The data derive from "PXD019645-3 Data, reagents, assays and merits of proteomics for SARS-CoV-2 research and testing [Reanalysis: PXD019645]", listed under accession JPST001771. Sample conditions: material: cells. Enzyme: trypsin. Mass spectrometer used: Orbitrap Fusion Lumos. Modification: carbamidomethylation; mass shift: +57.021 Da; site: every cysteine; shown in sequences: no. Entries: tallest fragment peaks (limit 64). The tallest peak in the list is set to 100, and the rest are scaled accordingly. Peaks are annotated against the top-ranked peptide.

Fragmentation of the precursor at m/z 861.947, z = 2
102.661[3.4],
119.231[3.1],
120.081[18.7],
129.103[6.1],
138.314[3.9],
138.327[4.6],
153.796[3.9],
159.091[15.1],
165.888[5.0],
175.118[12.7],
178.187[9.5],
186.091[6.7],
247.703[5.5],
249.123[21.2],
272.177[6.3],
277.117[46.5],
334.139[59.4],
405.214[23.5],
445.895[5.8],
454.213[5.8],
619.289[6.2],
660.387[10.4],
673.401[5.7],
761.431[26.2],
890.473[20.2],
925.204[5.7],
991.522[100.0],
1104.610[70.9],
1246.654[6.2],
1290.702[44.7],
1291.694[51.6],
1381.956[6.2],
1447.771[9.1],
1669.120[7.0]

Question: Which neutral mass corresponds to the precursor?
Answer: The value is 1721.879 Da, the product of (m/z − 1.00728) and 2.

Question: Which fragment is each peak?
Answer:
991.522 → y9
1104.610 → y10
334.139 → b3
1291.694 → y11 iso1
277.117 → b2
1290.702 → y11
761.431 → y7
249.123 → a2
890.473 → y8
120.081 → F immonium
159.091 → W immonium
175.118 → y1
660.387 → y6
619.289 → b5

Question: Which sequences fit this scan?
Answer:
1. FEGVWLTETGMALLR - confident, 99%

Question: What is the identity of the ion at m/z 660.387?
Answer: m/z 660.387: y6, the last 6 residues (GMALLR), charge 1+.

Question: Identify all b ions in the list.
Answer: b2, b3 and b5.

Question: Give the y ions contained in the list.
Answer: y1, y6, y7, y8, y9, y10 and y11.